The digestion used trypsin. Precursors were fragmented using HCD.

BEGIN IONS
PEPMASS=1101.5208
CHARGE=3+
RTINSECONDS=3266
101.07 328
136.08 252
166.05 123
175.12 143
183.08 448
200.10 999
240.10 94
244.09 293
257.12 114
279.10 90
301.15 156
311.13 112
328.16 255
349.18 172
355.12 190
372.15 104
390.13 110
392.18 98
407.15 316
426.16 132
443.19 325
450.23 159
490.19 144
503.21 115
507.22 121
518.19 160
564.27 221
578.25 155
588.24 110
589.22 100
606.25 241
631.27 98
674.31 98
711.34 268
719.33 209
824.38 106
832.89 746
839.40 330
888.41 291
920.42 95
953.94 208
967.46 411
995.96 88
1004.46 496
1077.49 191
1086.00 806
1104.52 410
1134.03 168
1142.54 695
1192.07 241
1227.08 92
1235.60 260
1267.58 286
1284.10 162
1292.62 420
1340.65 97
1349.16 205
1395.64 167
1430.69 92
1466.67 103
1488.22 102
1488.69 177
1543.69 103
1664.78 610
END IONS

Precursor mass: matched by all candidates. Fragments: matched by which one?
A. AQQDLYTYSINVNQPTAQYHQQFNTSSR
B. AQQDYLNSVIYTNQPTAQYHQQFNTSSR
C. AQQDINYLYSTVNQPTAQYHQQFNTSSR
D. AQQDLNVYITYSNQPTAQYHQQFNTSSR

AQQDYLNSVIYTNQPTAQYHQQFNTSSR, candidate B. Totals of matched b and y ions: 21 for A, 27 for B, 20 for C and 19 for D.

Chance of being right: 0.99
Identified fragments: 101.07 = imm. Q; 136.08 = imm. Y; 175.12 = y1; 183.08 = b2-NH3; 200.10 = b2; 244.09 = QD internal; 257.12 = QQ internal; 279.10 = DY internal; 301.15 = NSV internal; 311.13 = b3-NH3; 328.16 = b3; 349.18 = y3; 372.15 = QQD internal; 392.18 = DYL internal; 407.15 = QDY internal; 426.16 = b4-NH3; 443.19 = b4; 450.23 = y4; 507.22 = YTNQ internal; 564.27 = y5; 578.25 = a5; 588.24 = b5-H2O; 589.22 = b5-NH3; 606.25 = b5; 711.34 = y6; 719.33 = b6; 824.38 = y14-NH3++; 832.89 = y14++; 839.40 = y7; 888.41 = y15-NH3++; 953.94 = y16++; 967.46 = y8; 995.96 = y17-NH3++; 1004.46 = y17++; 1077.49 = y18-NH3++; 1086.00 = y18++; 1104.52 = y9; 1134.03 = y19-NH3++; 1142.54 = y19++; 1192.07 = y20++; 1227.08 = y21-NH3++; 1235.60 = y21++; 1267.58 = y10; 1284.10 = y22-NH3++; 1292.62 = y22++; 1340.65 = y23-NH3++; 1349.16 = y23++; 1395.64 = y11; 1430.69 = y24++; 1466.67 = y12; 1664.78 = y14